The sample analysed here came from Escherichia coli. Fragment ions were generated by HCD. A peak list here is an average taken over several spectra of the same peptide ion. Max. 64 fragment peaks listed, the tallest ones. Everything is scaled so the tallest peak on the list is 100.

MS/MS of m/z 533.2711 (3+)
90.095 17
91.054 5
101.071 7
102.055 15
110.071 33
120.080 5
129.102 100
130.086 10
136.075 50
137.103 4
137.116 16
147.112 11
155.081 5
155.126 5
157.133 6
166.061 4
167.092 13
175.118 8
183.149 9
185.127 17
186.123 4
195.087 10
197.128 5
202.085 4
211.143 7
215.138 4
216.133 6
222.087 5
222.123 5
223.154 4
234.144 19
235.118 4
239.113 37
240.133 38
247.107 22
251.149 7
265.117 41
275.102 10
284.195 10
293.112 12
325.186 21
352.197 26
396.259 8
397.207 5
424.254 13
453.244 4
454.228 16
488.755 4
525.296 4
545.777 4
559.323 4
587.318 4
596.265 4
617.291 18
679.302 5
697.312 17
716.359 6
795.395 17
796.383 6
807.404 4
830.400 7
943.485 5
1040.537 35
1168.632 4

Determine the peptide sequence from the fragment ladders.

The 3+ precursor ion, m/z 533.2711, has neutral mass 1596.791 Da.

y series, C-terminal end first, starting from the mass of water plus a proton (19.018):
y1 147.112: +128.094 = K
y2 234.144: +87.032 = S
y3 397.207: +163.063 = Y
y4 454.228: +57.021 = G
y5 617.291: +163.063 = Y
y6 716.359: +99.068 = V
y7 830.400: +114.041 = N
y8 943.485: +113.085 = L/I
y9 1040.537: +97.052 = P
The gap from the last y ion to the whole peptide (MH+) is 557.26, which corresponds to an unread stretch

These steps get as far as [557.26]PLNVYGYSK, leaving the gaps open. Read L as L or I.

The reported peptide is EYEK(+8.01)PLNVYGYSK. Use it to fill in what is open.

EYEK(+8.01) weighs 557.258, for the gap of 557.26.
The peptide's calculated mass is 1596.792 Da.

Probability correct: 99%
Labelled peaks: 102.055 is a1, 129.102 is y1-H2O, 130.086 is y1-NH3, 136.075 is Y immonium, 147.112 is y1, 216.133 is y2-H2O, 234.144 is y2, 265.117 is a2, 275.102 is b2-H2O, 293.112 is b2, 325.186 is int(PLN), 397.207 is y3, 424.254 is int(PLNV), 454.228 is y4, 587.318 is int(PLNVY), 617.291 is y5, 716.359 is y6, 830.400 is y7, 943.485 is y8, 1040.537 is y9